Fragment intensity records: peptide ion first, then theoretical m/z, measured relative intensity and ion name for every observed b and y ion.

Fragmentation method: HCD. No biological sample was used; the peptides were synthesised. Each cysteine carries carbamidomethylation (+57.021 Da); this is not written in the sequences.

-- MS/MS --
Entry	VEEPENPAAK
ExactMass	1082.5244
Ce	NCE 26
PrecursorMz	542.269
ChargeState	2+
#mz | Relative | label
147.113 | 3 | y1
218.150 | 4 | y2
229.118 | 73 | b2
358.161 | 22 | b3
363.693 | 24 | y7^2+
386.240 | 17 | y4
428.214 | 3 | y8^2+
492.735 | 2 | y9^2+
500.283 | 7 | y5
629.325 | 5 | y6
726.378 | 100 | y7
855.421 | 54 | y8
984.463 | 9 | y9

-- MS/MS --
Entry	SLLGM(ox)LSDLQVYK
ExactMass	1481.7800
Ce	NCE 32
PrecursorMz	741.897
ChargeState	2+
#mz | Relative | label
147.113 | 17 | y1
201.123 | 100 | b2
310.176 | 41 | y2
314.207 | 10 | b3
371.229 | 10 | b4
409.245 | 23 | y3
518.264 | 8 | b5
537.303 | 15 | y4
556.786 | 5 | y9^2+
585.297 | 1 | y10^2+
631.348 | 2 | b6
641.839 | 5 | y11^2+
650.387 | 21 | y5
718.380 | 1 | b7
765.414 | 18 | y6
833.407 | 2 | b8
852.446 | 63 | y7
946.491 | 1 | b9
965.530 | 46 | y8
1112.566 | 11 | y9
1169.587 | 44 | y10
1282.671 | 10 | y11

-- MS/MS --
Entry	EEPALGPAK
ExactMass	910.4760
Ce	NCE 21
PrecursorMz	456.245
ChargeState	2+
#mz | Relative | label
147.113 | 1 | y1
259.092 | 14 | b2
315.203 | 2 | y3
327.203 | 100 | y7^2+
372.224 | 31 | y4
485.308 | 9 | y5
556.345 | 4 | y6
653.398 | 51 | y7

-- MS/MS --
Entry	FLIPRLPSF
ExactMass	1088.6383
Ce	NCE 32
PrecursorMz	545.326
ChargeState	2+
#mz | Relative | label
166.086 | 3 | y1
261.160 | 49 | b2
350.171 | 3 | y3
358.708 | 4 | y6^2+
374.244 | 1 | b3
415.250 | 2 | y7^2+
619.356 | 2 | y5
627.398 | 1 | b5
716.409 | 100 | y6
740.482 | 2 | b6
829.493 | 30 | y7
924.567 | 1 | b8
942.577 | 4 | y8

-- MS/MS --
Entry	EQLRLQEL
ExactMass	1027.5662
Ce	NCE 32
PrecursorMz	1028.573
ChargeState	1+
#mz | Relative | label
132.102 | 4 | y1
258.108 | 61 | b2
371.193 | 35 | b3
389.203 | 7 | y3
527.294 | 77 | b4
640.378 | 24 | b5
658.388 | 18 | y5
768.436 | 21 | b6
771.472 | 13 | y6
897.479 | 100 | b7
899.531 | 83 | y7